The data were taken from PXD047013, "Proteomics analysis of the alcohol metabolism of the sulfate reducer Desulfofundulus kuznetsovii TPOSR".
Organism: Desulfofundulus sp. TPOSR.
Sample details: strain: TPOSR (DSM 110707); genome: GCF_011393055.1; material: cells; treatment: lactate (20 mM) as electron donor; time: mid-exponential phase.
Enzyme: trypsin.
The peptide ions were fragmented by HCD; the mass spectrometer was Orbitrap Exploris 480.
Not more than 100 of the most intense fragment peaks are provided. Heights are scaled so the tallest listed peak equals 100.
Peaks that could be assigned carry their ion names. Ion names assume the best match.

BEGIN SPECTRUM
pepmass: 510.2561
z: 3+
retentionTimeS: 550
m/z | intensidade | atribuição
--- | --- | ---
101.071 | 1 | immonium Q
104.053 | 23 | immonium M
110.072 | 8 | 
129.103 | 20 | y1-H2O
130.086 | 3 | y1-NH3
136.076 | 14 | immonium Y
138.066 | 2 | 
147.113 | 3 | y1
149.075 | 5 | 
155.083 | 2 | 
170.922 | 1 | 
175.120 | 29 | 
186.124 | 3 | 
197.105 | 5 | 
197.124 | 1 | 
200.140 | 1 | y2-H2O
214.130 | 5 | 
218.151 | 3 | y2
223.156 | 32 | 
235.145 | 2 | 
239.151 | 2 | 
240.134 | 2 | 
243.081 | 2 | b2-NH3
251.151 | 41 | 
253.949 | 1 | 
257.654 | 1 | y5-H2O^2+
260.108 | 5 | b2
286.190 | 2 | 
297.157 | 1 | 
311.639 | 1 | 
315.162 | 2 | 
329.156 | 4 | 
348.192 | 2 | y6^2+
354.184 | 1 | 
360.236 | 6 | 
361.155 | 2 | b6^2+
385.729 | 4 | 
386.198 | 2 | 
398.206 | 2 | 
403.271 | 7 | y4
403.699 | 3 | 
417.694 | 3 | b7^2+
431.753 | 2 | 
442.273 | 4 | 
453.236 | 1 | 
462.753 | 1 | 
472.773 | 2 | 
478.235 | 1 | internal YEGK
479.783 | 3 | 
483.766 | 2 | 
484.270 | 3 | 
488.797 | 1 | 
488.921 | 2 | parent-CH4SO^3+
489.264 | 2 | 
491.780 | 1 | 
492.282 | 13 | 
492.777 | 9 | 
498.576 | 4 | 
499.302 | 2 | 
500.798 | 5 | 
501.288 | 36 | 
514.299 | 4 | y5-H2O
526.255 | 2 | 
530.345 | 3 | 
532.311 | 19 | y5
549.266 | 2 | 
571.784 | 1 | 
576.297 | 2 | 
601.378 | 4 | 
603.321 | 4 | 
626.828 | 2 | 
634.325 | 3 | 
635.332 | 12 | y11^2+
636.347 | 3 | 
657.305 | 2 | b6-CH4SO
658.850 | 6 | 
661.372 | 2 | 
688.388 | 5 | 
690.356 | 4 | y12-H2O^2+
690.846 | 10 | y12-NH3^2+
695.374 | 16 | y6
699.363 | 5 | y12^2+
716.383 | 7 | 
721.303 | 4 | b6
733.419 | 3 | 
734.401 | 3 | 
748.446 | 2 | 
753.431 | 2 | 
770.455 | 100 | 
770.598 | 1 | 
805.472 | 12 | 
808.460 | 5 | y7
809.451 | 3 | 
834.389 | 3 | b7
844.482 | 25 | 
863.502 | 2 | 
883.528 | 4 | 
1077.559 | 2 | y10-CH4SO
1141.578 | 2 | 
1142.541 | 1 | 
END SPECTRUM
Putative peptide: MQKGEM[+15.9949]LYEGKAK
Chance of being right: 99%
PTMs: oxidation on M6
Calculated mass: 1527.7425 Da
Error: +2.6 ppm
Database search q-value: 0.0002
Precursor neutral mass: 1527.746 Da
Stretches of unproven order: K3-M6, G10-K11